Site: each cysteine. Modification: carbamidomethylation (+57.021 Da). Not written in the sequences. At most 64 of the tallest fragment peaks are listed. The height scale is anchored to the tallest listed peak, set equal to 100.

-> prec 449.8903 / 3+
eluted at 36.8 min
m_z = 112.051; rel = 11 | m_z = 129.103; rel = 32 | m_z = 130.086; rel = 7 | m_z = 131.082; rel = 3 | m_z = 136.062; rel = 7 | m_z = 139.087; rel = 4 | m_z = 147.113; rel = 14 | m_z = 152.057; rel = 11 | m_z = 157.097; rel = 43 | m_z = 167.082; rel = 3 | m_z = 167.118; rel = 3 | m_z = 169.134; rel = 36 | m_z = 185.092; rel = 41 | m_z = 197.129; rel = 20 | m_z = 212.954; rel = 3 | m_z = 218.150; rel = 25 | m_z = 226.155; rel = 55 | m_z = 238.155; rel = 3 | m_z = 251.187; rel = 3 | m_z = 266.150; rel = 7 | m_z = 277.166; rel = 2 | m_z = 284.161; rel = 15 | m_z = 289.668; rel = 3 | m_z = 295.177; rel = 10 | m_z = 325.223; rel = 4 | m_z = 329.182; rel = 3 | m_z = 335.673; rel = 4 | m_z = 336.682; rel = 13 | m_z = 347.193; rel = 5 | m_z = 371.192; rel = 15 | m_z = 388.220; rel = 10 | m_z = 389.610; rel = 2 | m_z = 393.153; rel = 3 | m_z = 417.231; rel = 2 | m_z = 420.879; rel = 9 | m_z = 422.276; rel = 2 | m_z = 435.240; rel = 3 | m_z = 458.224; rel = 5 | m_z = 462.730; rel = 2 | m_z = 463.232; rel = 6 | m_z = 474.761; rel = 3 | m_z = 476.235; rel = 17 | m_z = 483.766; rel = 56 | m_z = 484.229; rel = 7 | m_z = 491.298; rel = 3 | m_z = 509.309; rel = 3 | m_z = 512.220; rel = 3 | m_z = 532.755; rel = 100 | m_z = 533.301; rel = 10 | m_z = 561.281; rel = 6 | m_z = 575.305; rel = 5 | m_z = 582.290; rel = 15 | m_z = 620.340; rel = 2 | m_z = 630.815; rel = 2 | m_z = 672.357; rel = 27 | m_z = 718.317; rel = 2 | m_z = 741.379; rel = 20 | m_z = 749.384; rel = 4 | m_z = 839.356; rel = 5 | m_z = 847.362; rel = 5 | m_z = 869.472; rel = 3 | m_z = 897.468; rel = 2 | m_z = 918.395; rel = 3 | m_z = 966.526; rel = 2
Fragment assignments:
- y1, 147.113
- y2, 218.150
- y3, 347.193
- y4, 476.235
- y5, 575.305
- y6, 672.357
- y6++, 336.682
- y7, 839.356
- y8++, 484.229
- y9++, 532.755
- y10++, 582.290
- y11++, 630.815
- y11+++, 420.879
- b2, 185.092
- b3, 284.161
- b5, 509.309
- y1-H2O, 129.103
- y1-NH3, 130.086
- y3-H2O, 329.182
- y4-H2O, 458.224
- y7-H3PO4, 741.379
- y7-H3PO4++, 371.192
- y8-H3PO4, 869.472
- y8-H3PO4++, 435.240
- y9-H3PO4, 966.526
- y9-H3PO4++, 483.766
- y10-H3PO4++, 533.301
- b2-H2O, 167.082
- b3-H2O, 266.150
- b5-H2O, 491.298
- b6-H3PO4++, 289.668
- a2, 157.097
- prec-H3PO4+++, 417.231
- int PV-CO, 169.134
- int PV, 197.129
- int PK, 226.155
- int VPK, 325.223
- int PKS[Phospho], 393.153
- int PVPK, 422.276
- int PKS[Phospho]PVE, 718.317
Leading candidate: SPVPKS[Phospho]PVEEAK - almost certain, 99%
Modified residues: phosphorylation on S6; Calculated monoisotopic mass: 1346.6483 Da; Mass error: +0.6 ppm; Share of listed intensity explained: 85%; Cleavages seen: 11 of 11; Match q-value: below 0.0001; Protein's organism: Homo sapiens; Residues whose order the peaks leave open: none

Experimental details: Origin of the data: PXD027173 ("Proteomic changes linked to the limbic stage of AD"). Species sampled: Homo sapiens. Sample conditions: material: brain tissue, entorhinal cortex; clinical group: Alzheimer's disease (Braak stage III-IV); extract: Fe(III)-IMAC phosphopeptide enrichment. The digest was prepared with trypsin. MS instrument: Q Exactive HF | fragmentation: HCD.